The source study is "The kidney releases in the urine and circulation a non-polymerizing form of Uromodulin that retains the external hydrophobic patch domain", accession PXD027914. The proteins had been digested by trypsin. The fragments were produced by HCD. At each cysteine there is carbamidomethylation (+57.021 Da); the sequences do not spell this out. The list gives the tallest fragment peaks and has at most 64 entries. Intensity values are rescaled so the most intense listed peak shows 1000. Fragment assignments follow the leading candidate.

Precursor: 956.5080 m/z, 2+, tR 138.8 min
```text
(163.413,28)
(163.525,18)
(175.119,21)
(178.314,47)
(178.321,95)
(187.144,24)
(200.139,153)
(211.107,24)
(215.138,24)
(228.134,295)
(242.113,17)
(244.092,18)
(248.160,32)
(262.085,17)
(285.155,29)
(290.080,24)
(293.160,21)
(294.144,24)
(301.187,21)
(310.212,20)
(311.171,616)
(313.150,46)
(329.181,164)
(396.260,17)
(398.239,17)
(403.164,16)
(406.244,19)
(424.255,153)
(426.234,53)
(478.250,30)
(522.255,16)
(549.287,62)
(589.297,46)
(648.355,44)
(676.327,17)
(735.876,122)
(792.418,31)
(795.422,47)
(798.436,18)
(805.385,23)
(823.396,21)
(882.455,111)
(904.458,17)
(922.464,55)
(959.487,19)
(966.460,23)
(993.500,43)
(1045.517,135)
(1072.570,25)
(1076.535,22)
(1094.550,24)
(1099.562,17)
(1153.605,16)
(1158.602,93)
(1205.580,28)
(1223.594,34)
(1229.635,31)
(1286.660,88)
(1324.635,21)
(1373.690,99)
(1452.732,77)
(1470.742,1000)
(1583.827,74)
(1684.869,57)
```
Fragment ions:
248.160 → y2 +TK
478.250 → y4 +TE
549.287 → y5 +A
648.355 → y6 +V
795.422 → y7 +F
882.455 → y8 +S
1045.517 → y9 +Y
1158.602 → y10 +L
1229.635 → y11 +A
1286.660 → y12 +G
1373.690 → y13 +S
1470.742 → y14 +P
735.876 → y14^2
1583.827 → y15 +L
792.418 → y15^2
1684.869 → y16 +T
228.134 → b2 +NL
329.181 → b3 +T
1452.732 → y14-H2O
211.107 → b2-NH3
311.171 → b3-H2O
424.255 → b4-H2O
200.139 → a2
301.187 → a3
187.144 → int LT-CO
215.138 → int LT
242.113 → int PSG
313.150 → int PSGA
426.234 → int PSGAL
589.297 → int PSGALY
Candidate: NLTLPSGALYSFVATETK
Confidence: high
Competing matches: n/a
PTMs: none; Calculated monoisotopic mass: 1910.9989 Da; Error: +1.3 ppm; Explained intensity: 81%; Cleavages seen: 14 of 17